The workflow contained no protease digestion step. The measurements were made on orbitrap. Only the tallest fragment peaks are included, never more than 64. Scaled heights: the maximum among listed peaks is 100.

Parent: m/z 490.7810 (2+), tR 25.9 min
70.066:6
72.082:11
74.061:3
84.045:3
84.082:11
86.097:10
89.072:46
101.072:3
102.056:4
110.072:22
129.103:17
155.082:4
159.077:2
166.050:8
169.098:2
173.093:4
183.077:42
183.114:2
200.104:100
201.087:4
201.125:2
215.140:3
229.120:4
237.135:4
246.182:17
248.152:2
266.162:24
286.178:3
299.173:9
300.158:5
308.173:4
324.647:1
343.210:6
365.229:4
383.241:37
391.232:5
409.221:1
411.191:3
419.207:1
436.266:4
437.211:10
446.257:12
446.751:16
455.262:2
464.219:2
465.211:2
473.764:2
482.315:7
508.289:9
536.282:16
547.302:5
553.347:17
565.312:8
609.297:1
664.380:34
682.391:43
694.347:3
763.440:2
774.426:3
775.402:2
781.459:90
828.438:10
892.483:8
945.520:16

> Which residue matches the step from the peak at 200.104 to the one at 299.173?
The gap amounts to 99.069; the matching residue is valine (V) at residue mass 99.068.

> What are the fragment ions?
72.082 immonium V
84.045 immonium E-H2O
84.082 immonium K-NH3
101.072 immonium Q
102.056 immonium E
110.072 immonium H
173.093 int. EA-CO
183.077 b2-NH3
200.104 b2
201.087 int. EA
201.125 int. VE-CO
229.120 int. VE
237.135 int. VH
246.182 y2
266.162 int. HK
299.173 b3
300.158 int. VEA
308.173 int. AVH
365.229 y3-H2O
383.241 y3
391.232 y7++
411.191 b4-NH3
436.266 int. AVHK
446.257 y8-H2O++
446.751 y8-NH3++
455.262 y8++
482.315 y4
553.347 y5
664.380 y6-H2O
682.391 y6
763.440 y7-H2O
781.459 y7
892.483 y8-NH3

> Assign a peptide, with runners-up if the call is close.
* AQVEAVHKV (99%)

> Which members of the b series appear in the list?
b2 and b3.

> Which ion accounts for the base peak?
The ion at m/z 200.104 is b2, corresponding to the first 2 residues (AQ), charge 1+.